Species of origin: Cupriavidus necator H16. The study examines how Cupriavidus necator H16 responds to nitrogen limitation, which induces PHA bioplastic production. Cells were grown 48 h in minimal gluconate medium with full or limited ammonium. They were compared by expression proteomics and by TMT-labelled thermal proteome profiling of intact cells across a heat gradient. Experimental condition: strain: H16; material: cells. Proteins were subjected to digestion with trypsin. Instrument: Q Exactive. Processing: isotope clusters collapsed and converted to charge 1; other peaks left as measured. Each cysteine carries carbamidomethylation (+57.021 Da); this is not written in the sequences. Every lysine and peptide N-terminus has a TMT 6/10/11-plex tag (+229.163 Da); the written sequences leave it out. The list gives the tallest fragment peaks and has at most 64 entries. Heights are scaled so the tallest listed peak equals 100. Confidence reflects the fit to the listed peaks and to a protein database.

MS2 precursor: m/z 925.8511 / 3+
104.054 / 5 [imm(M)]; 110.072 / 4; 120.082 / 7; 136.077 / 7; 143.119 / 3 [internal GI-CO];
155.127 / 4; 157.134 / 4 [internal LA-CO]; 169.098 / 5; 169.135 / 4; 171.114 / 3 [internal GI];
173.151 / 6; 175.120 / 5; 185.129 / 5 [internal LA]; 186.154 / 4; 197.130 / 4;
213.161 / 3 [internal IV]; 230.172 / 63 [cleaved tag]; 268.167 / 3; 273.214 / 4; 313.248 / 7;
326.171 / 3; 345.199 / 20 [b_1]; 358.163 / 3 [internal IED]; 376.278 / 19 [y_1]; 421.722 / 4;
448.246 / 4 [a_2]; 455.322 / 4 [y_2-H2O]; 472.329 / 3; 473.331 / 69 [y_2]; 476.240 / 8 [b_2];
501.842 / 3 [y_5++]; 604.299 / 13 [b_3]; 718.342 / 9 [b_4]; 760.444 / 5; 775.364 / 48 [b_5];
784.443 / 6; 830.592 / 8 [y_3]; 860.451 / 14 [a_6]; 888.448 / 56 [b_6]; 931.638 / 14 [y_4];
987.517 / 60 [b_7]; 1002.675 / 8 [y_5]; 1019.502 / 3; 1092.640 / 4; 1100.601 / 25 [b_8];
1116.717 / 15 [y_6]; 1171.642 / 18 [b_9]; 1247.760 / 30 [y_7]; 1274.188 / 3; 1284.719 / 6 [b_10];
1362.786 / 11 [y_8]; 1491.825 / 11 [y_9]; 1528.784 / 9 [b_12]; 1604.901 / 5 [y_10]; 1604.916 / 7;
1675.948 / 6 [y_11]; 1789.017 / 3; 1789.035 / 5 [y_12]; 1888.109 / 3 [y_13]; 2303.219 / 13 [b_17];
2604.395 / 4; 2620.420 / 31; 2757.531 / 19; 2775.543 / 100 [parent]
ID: DMQNGIVLAIEDMNATKPK, secure
Calculated mass: 2774.5279 Da
Mass error: +1.3 ppm
Matched intensity: 82%
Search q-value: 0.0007
Protein match: ABC-type transporter, periplasmic component: HAAT family (H16_A3630, Q0K5N4)
Residues: 50-68
Order not fixed by the main ion series: none